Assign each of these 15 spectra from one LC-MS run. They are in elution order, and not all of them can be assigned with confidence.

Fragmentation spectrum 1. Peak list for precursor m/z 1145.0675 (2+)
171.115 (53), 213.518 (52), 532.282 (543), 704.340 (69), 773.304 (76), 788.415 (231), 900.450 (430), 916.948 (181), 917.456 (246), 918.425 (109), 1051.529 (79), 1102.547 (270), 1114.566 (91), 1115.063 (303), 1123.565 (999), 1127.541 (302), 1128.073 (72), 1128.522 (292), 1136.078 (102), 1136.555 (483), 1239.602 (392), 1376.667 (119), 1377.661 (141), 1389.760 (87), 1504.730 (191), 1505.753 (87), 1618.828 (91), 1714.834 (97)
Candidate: VAERSQ[Deamidated]LGAHHTTPVGDGAAGTR
Est. probability: 0.85
Other possibilities: something else 0.15
Bond coverage: 9 of 22 | From protein: Transmembrane protein 41B (TMEM41B, Q5BJD5) | Protein positions: 6-28 | Precursor neutral mass: 2288.120 Da
Fragment matches: b2 = 171.12 | y6 = 532.28 | y8 = 704.34 | y10 = 900.45 | y19(2+) = 917.46 | y12 = 1102.55 | parent-H2O(2+) = 1136.08 | parent-NH3(2+) = 1136.56 | y13 = 1239.60 | y14 = 1376.67 | y14 isotope = 1377.66 | y16 = 1504.73

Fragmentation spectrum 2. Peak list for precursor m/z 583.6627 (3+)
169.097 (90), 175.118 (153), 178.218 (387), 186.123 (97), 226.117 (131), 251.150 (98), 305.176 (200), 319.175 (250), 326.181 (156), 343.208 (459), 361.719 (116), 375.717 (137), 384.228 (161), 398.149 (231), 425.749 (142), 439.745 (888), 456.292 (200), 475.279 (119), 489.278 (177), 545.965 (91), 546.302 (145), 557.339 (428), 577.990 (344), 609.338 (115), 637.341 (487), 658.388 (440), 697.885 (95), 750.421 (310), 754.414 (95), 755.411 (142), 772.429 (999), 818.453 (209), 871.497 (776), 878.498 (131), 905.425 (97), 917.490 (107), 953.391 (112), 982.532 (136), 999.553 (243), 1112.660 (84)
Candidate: LGKSGH[Carbamidomethyl]LQVNTTLPAR
Est. probability: 0.50
Other possibilities: LGK[Carbamidomethyl]SGHLQVNTTLPAR 0.20; something else 0.30
Precursor neutral mass: 1747.966 Da
Fragment matches (top candidate): int PA = 169.10 | y1 = 175.12 | int GK = 186.12 | b6(2+) = 319.18 | y3-NH3 = 326.18 | y3 = 343.21 | b7(2+) = 375.72 | b8(2+) = 439.75 | y4 = 456.29 | b9(2+) = 489.28 | y15(3+) = 545.97 | b10(2+) = 546.30 | y5 = 557.34 | parent-NH3(3+) = 577.99 | b6 = 637.34 | y6 = 658.39 | b7 = 750.42 | y7-H2O = 754.41 | y7-NH3 = 755.41 | y7 = 772.43 | y15(2+) = 818.45 | y8 = 871.50 | y9-NH3 = 982.53 | y9 = 999.55

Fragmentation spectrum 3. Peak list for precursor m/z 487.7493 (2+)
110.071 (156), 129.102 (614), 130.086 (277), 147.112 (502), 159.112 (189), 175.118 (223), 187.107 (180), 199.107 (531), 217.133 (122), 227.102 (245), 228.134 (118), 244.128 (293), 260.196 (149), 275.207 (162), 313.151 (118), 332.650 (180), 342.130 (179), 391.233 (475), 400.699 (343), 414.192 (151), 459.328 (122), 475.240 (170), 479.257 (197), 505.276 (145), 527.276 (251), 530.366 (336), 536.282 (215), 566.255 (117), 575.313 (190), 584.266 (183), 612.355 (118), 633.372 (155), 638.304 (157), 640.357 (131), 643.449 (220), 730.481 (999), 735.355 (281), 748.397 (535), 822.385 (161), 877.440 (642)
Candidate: PEDKNPFK
Est. probability: 0.99
Other possibilities: -
Bond coverage: 6 of 7 | Precursor neutral mass: 973.484 Da | Termini: one end was not made by the enzyme
Fragment matches: y1-H2O = 129.10 | y1-NH3 = 130.09 | y1 = 147.11 | a2 = 199.11 | b2 = 227.10 | b6-NH3(2+) = 332.65 | b3 = 342.13 | y3 = 391.23 | y4 = 505.28 | b5-H2O = 566.26 | b5 = 584.27 | y5 = 633.37 | y6 = 748.40 | y7 = 877.44

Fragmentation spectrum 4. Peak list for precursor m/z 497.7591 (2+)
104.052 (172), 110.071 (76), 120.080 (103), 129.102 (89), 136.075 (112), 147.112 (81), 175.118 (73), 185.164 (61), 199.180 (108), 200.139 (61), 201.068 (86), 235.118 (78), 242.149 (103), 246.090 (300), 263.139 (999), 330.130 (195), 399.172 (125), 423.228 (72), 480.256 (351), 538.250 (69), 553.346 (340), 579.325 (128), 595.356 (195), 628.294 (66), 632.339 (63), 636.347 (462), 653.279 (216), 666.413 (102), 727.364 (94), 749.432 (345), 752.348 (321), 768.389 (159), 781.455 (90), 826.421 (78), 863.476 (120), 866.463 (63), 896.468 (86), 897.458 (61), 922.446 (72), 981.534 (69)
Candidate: MNLGVGAYR[Methyl]
Est. probability: 0.45
Other possibilities: something else 0.55
Precursor neutral mass: 993.504 Da
Fragment matches: immonium M = 104.05 | immonium Y = 136.08 | b2 = 246.09 | b4-NH3 = 399.17 | y4 = 480.26 | y5 = 579.33 | y6 = 636.35 | y7 = 749.43 | y8 = 863.48

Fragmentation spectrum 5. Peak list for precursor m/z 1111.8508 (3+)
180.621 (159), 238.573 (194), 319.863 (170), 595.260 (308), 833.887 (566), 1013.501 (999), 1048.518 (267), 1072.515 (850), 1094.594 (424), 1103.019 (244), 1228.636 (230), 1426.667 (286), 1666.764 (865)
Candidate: EGC[Carbamidomethyl]ETHKVANTSSFHTTPNTSLGM[Oxidation]VQATPSK
Est. probability: 0.35
Other possibilities: something else 0.65
Precursor neutral mass: 3332.531 Da
Fragment matches: -

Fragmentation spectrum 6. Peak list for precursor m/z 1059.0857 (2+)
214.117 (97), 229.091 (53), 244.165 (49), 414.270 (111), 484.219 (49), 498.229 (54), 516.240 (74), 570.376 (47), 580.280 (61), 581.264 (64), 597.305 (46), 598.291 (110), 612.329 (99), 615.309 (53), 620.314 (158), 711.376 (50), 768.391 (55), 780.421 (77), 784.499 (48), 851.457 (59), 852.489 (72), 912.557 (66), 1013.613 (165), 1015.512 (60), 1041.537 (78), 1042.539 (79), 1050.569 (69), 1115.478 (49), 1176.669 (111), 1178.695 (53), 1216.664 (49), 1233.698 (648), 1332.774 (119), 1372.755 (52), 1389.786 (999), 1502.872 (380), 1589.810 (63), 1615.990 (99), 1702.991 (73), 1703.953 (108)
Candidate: VNNSSLIGVGYTQTLR[Methyl]PGVK
Est. probability: 0.35
Other possibilities: VNNSSLIGVGYTQTLRPGVK[Methyl] 0.05; something else 0.60
Precursor neutral mass: 2116.157 Da
Fragment matches (top candidate): b2 = 214.12 | int NN = 229.09 | b5-H2O = 484.22 | y5 = 570.38 | b6-H2O = 597.31 | b6-NH3 = 598.29 | b6 = 615.31 | b7-NH3 = 711.38 | b8-NH3 = 768.39 | y7 = 784.50 | y8 = 912.56 | y9 = 1013.61 | parent-NH3(2+) = 1050.57 | y10 = 1176.67 | y11-NH3 = 1216.66 | y11 = 1233.70 | y12 = 1332.77 | y13-NH3 = 1372.76 | y13 = 1389.79 | y14 = 1502.87 | y16 = 1702.99

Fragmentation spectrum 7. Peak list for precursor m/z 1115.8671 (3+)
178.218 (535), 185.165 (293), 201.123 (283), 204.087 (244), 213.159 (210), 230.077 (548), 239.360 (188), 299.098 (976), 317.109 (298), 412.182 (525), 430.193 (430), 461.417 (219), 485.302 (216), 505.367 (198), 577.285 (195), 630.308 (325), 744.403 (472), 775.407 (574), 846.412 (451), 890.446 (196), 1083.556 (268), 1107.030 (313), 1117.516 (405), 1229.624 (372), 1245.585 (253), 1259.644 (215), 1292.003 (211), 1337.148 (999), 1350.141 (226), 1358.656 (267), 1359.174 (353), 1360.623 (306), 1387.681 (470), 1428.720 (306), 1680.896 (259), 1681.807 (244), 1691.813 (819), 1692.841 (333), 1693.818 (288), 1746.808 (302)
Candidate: NDSLVTPSPQ[Deamidated]QARVC[Carbamidomethyl]PPHMLPEDGANLSSAR
Est. probability: 0.50
Other possibilities: NDSLVTPSPQQ[Deamidated]ARVC[Carbamidomethyl]PPHMLPEDGANLSSAR 0.40
From protein: Isoform 2 of Mitochondrial fission factor (MFF, Q9GZY8-2) | Protein positions: 144-174 | Precursor neutral mass: 3344.579 Da
Fragment matches (top candidate): int LV-CO = 185.17 | int SL = 201.12 | int LV = 213.16 | b2 = 230.08 | b3-H2O = 299.10 | b3 = 317.11 | b4-H2O = 412.18 | b4 = 430.19 | b6 = 630.31 | y8 = 775.41 | y16(2+) = 846.41 | y9 = 890.45 | b20-NH3(2+) = 1107.03 | y12 = 1229.62 | b25(2+) = 1350.14 | y25(2+) = 1358.66 | y16 = 1691.81

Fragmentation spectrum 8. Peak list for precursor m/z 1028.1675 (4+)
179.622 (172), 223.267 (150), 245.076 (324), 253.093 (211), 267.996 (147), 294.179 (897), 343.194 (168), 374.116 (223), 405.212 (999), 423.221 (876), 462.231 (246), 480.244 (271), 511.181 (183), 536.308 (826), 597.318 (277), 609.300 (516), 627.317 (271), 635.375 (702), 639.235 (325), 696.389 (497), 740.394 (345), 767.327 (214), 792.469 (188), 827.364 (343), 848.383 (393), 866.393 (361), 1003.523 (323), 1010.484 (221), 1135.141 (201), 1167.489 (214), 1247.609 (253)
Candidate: HDEEQKVWDEEIDDDDDDNC[Carbamidomethyl]NN[Deamidated]DEDEVRVIEFK
Est. probability: 0.30
Other possibilities: HDEEQKVWDEEIDDDDDDNC[Carbamidomethyl]N[Deamidated]NDEDEVRVIEFK 0.30; HDEEQKVWDEEIDDDDDDN[Deamidated]C[Carbamidomethyl]NNDEDEVRVIEFK 0.30
From protein: Ermin (ERMN, Q8TAM6) | Protein positions: 175-207 | Precursor neutral mass: 4108.641 Da
Fragment matches (top candidate): int DE = 245.08 | b2 = 253.09 | y2 = 294.18 | int DEE = 374.12 | y3-H2O = 405.21 | y3 = 423.22 | b4 = 511.18 | y4 = 536.31 | y5 = 635.38 | b5 = 639.24 | b6 = 767.33 | b13(2+) = 827.36 | b7-H2O = 848.38 | b7 = 866.39 | b9 = 1167.49

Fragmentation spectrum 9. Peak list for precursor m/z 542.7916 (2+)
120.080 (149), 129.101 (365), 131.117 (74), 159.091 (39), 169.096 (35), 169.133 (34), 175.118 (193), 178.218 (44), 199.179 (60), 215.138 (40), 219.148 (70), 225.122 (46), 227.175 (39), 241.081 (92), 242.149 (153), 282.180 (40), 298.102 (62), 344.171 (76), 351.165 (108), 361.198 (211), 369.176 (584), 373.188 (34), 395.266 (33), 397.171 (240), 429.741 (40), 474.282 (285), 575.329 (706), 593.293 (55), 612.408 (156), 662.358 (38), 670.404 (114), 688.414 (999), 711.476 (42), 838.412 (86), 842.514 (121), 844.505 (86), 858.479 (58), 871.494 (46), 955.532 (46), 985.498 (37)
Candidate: EE[Dehydrated]GVLTLWR
Est. probability: 0.60
Other possibilities: E[Dehydrated]EGVLTLWR 0.30
From protein: Mitochondrial 2-oxoglutarate/malate carrier protein (SLC25A11, Q02978) | Protein positions: 174-182 | Precursor neutral mass: 1083.569 Da
Fragment matches (top candidate): immonium W = 159.09 | y1 = 175.12 | int LT = 215.14 | b2 = 241.08 | b3 = 298.10 | y2-NH3 = 344.17 | y2 = 361.20 | a4 = 369.18 | b4 = 397.17 | y3 = 474.28 | y4 = 575.33 | b6-H2O = 593.29 | y5-H2O = 670.40 | y5 = 688.41 | y7 = 844.51 | y8 = 955.53

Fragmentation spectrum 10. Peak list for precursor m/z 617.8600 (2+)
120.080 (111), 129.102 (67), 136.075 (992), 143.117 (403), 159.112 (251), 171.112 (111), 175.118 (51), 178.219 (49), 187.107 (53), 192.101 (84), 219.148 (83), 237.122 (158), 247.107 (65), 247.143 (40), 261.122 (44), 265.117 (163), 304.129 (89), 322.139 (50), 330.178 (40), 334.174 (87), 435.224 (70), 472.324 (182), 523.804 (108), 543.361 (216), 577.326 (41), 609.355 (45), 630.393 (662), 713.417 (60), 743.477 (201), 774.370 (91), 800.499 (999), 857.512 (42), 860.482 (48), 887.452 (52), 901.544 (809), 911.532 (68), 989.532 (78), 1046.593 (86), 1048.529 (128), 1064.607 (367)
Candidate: GIYTGLSAGLLR[Methyl]
Est. probability: 0.25
Other possibilities: something else 0.75
Precursor neutral mass: 1233.705 Da
Fragment matches: immonium Y = 136.08 | a2 = 143.12 | b2 = 171.11 | int YT-CO = 237.12 | int YT-H2O = 247.11 | int YT = 265.12 | int YTG-H2O = 304.13 | int YTG = 322.14 | b3 = 334.17 | b4 = 435.22 | y4 = 472.32 | y10-H2O(2+) = 523.80 | y5 = 543.36 | y6 = 630.39 | y7 = 743.48 | y8 = 800.50 | y9 = 901.54 | b11 = 1046.59 | y10 = 1064.61

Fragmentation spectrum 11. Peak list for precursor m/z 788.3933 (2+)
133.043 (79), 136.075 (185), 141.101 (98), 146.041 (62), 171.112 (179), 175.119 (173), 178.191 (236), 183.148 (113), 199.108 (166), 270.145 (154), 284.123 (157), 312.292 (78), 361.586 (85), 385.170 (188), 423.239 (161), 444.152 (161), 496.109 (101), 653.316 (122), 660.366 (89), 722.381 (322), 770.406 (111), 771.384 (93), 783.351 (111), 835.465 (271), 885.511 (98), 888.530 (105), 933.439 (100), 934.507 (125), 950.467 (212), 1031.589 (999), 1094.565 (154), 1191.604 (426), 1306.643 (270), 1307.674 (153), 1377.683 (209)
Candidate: no peptide assigned
Precursor neutral mass: 1574.772 Da

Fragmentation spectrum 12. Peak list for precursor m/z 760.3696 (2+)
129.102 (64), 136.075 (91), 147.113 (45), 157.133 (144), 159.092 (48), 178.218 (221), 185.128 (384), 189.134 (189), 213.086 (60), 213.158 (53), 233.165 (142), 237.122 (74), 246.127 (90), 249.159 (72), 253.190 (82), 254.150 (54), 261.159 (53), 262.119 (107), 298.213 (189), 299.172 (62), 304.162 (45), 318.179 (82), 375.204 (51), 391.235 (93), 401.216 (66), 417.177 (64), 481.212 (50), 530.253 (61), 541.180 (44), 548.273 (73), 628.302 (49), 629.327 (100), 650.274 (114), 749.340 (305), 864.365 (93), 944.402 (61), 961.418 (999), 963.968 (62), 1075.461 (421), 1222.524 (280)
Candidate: LALFNPDVC[Carbamidomethyl]WDR[Methyl]
Est. probability: 0.90
Other possibilities: -
Bond coverage: 9 of 11 | From protein: Cytochrome c oxidase subunit NDUFA4 (NDUFA4, O00483) | Protein positions: 36-47 | Precursor neutral mass: 1518.725 Da
Fragment matches: a2 = 157.13 | immonium W = 159.09 | b2 = 185.13 | y1 = 189.13 | int PD = 213.09 | int LF-CO = 233.17 | int LF = 261.16 | int FN = 262.12 | b3 = 298.21 | y2 = 304.16 | int LFN = 375.20 | y7(2+) = 481.21 | y4 = 650.27 | y5 = 749.34 | y6 = 864.37 | y7-NH3 = 944.40 | y7 = 961.42 | y8 = 1075.46 | y9 = 1222.52

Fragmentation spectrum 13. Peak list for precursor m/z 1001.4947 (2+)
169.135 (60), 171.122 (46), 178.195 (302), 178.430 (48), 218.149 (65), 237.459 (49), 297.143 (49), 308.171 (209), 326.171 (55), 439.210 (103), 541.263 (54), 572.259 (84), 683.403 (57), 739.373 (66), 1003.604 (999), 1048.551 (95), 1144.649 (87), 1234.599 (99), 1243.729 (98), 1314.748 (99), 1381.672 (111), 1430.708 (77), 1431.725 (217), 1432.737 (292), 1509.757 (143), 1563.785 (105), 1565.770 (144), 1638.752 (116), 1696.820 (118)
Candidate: VSFTGSVPTGMKIMEMSAK picked at isotope +1
Est. probability: 0.60
Other possibilities: something else 0.40
Precursor neutral mass: 2000.975 Da (M+1 peak)
Fragment matches: y2 = 218.15 | y14 = 1509.76 | b15 = 1565.77 | b16 = 1696.82

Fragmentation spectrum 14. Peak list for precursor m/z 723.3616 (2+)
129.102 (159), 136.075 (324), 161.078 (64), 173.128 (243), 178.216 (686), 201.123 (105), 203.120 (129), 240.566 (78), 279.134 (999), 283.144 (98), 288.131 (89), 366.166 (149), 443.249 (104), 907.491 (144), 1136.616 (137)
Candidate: TVELFYDVLSPY
Est. probability: 0.90
Other possibilities: -
Bond coverage: 4 of 11 | From protein: Glutathione S-transferase kappa 1 (GSTK1, Q9Y2Q3) | Protein positions: 7-18 | Precursor neutral mass: 1444.709 Da | Termini: one end was not made by the enzyme
Fragment matches: immonium Y = 136.08 | a2 = 173.13 | b2 = 201.12 | y2 = 279.13 | y3 = 366.17 | b4 = 443.25

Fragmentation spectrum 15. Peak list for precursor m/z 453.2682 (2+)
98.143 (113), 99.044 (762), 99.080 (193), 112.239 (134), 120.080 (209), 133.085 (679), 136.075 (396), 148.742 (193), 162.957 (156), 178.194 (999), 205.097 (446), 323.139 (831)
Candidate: no peptide assigned
Precursor neutral mass: 904.522 Da

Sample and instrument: Sample: Homo sapiens. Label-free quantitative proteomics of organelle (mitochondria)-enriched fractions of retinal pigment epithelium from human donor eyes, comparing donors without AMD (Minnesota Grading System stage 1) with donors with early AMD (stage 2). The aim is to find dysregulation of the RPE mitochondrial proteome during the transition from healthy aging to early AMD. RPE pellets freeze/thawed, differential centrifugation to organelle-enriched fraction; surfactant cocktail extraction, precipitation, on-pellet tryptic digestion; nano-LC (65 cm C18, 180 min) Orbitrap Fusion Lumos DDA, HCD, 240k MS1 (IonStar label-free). Experimental condition: material: retinal pigment epithelium, organelle-enriched fraction; clinical group: early AMD (Minnesota Grading System stage 2). Peptides were generated by digestion with trypsin. The mass spectrometer was Orbitrap Fusion Lumos.